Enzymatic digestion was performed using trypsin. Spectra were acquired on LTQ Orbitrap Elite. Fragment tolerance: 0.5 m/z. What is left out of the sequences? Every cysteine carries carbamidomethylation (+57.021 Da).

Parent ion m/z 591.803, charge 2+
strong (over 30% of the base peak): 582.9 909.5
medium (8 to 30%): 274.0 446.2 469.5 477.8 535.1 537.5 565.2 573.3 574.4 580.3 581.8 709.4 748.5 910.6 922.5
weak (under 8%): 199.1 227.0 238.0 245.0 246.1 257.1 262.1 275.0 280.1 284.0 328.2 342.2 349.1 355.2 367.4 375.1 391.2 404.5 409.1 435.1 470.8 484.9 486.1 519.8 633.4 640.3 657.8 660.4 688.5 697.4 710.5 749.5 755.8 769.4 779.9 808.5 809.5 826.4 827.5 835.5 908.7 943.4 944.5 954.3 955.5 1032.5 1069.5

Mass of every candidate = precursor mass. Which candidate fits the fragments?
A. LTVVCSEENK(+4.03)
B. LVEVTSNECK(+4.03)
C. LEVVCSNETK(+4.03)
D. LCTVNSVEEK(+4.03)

The answer is D. Matched b and y ion counts: 7 for A, 5 for B, 7 for C and 12 for D.

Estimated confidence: 99%
Fragment ions: y2 = 280.1, y3 = 409.1, y6 = 709.4, y7 = 808.5, y8 = 909.5, b2 = 274.0, b3 = 375.1, b9 = 1032.5, y3-18 = 391.2, a4 = 446.2, precursor-18^2+ = 582.9, y6 M+1 = 710.5, y7 M+1 = 809.5, y8 M+1 = 910.6